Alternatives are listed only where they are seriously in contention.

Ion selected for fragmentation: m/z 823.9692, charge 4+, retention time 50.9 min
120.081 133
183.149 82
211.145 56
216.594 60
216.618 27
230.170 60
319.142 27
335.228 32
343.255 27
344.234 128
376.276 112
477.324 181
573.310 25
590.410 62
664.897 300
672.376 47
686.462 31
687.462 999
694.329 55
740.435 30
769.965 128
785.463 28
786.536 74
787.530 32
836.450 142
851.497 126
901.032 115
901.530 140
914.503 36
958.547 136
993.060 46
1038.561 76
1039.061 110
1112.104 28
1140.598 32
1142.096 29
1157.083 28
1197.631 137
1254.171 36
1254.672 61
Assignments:
376.276,y1 +K[TMT6plex]
477.324,y2 +T
590.410,y3 +L
687.462,y4 +P
344.234,y4^2
786.536,y5 +V
573.310,b3 +[TMT6plex]-DVE
672.376,b4 +V
785.463,b5 +L
914.503,b6 +E
664.897,b8^2 +GK[TMT6plex]
769.965,b10^2 +PI
851.497,b11^2 +Y
901.032,b12^2 +V
958.547,b13^2 +D
1038.561,b14^2 +C[Carbamidomethyl]
1112.104,b15^2 +F
1140.598,b16^2 +G
1197.631,b17^2 +N
1254.171,b18^2 +L
335.228,y4-H2O^2
183.149,int. PI-CO
211.145,int. PI
319.142,int. FGN
120.081,imm(F)
230.170,whole tag
901.530,b12^2 isotope
1039.061,b14^2 isotope
1254.672,b18^2 isotope
Peptide: [TMT6plex]-DVEVLEGK[TMT6plex]PIYVDC[Carbamidomethyl]FGNLVPLTK[TMT6plex]
Confidence in the match: confident
Not ruled out: none
PTMs: a TMT 6/10/11-plex tag on the N-terminus, a TMT 6/10/11-plex tag on K8, carbamidomethylation on C14 and a TMT 6/10/11-plex tag on K23
Matched intensity: 87%
Cleavages seen: 18 of 22
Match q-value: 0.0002
Precursor neutral mass: 3291.848 Da
Residues whose order the peaks leave open: D1-E3, G7-K8, P9-I10

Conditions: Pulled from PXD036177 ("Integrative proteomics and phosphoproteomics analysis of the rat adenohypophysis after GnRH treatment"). Taxonomy: Rattus norvegicus. Sample conditions: material: adenohypophysis; multiplexed conditions: negative control and GnRH (gonadorelin) treated. The proteins had been digested by trypsin. The spectra come from Q Exactive HF, and fragmentation was by HCD.